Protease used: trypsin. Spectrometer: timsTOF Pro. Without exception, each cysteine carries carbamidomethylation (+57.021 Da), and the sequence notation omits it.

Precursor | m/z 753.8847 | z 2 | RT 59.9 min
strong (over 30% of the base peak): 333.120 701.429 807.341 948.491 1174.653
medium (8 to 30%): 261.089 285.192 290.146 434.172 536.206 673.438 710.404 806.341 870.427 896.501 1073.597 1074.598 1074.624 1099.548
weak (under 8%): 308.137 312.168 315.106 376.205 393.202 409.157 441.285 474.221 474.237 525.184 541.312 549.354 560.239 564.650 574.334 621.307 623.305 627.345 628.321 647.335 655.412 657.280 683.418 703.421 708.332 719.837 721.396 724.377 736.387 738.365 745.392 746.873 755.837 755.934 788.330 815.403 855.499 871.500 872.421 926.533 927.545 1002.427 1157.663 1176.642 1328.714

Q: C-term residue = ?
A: Cysteine, i.e. C.

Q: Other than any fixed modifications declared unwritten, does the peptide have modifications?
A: No.

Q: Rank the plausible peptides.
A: KGVLFGVPGAFTPGC, 99%

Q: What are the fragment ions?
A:
- 285.192: b3
- 333.120: y3
- 434.172: y4
- 627.345: b13-H2O++
- 673.438: a7
- 683.418: b7-H2O
- 701.429: b7
- 788.330: y8-H2O
- 806.341: y8
- 855.499: b9
- 926.533: b10
- 1073.597: b11
- 1074.598: b11 13C
- 1174.653: b12
- 1328.714: b14

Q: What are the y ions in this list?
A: y3, y4 and y8.